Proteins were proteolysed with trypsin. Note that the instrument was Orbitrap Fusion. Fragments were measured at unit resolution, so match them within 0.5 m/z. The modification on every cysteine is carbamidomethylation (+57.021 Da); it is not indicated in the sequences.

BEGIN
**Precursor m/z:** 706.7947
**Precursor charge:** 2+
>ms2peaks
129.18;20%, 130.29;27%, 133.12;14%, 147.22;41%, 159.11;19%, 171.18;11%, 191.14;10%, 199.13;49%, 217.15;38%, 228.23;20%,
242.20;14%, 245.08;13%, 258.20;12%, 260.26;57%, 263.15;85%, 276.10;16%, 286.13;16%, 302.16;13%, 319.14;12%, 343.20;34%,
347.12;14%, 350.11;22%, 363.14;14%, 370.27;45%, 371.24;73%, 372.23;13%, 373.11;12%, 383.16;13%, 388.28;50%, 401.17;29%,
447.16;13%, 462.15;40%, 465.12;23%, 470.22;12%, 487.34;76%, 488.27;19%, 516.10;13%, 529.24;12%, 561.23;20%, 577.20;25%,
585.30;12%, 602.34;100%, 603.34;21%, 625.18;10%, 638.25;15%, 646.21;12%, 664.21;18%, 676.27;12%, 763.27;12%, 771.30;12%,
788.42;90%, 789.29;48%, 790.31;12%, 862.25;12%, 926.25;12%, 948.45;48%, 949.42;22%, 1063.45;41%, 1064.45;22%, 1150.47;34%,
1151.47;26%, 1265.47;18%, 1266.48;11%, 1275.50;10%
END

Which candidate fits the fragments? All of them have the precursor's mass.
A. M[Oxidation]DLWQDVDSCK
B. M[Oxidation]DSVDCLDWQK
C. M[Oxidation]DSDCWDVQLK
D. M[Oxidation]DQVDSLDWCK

C fits best. Tally of matched b and y ions: 5 for A, 7 for B, 16 for C and 6 for D.

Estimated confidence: 99%
Identified fragments: 602.34 y5, 788.42 y6, 263.15 b2, 487.34 y4, 371.24 y3-NH3, 260.26 y2, 388.28 y3, 948.45 y7, 789.29 y6 13C, 370.27 y3-H2O, 147.22 y1, 1063.45 y8, 1150.47 y9, 1151.47 y9 13C, 465.12 b4, 1064.45 y8 13C, 350.11 b3, 949.42 y7 13C, 603.34 y5 13C, 129.18 y1-H2O, 488.27 y4 13C, 159.11 imm. W, 1265.47 y10, 242.20 y2-H2O, 447.16 b4-H2O, 245.08 b2-H2O, 372.23 y3-NH3 13C, 585.30 y5-NH3, 926.25 b7, 625.18 b5